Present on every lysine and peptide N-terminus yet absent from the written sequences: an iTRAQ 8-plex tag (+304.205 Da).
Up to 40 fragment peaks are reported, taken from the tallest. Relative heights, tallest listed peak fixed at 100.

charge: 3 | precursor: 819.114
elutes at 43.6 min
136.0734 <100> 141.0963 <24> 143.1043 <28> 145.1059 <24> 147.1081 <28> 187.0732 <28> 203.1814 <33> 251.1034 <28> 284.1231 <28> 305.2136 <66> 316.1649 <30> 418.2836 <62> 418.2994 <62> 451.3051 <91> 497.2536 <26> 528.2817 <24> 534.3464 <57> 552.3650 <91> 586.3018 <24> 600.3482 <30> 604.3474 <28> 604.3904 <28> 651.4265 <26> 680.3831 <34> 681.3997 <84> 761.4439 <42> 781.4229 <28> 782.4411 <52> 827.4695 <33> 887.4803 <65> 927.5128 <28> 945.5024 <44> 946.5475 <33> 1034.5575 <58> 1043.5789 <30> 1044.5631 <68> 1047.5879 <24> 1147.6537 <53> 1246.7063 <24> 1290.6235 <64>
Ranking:
  LWPADFIVEGEDQVTK [0.90]
Modifications: only the fixed ones | Elemental formula: C99[13C]14H175N25[15N]2O33 | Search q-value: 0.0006 | Precursor neutral mass: 2454.320 Da
Fragment ions:
ion	m/z
int(PAD)	284.1231
cleaved tag	305.2136
b1	418.2994
y2-18	534.3464
y2	552.3650
y3	651.4265
b5	887.4803
b6	1034.5575
b7	1147.6537
b8	1246.7063

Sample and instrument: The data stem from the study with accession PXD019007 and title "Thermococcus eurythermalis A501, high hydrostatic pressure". Taxonomy: Thermococcus eurythermalis. Experimental condition: strain: A501; material: cells; medium: Thermococcales rich medium; genome: CP008887-CP008888. The peptides come from proteins digested with trypsin. The peptides were measured on TripleTOF 5600.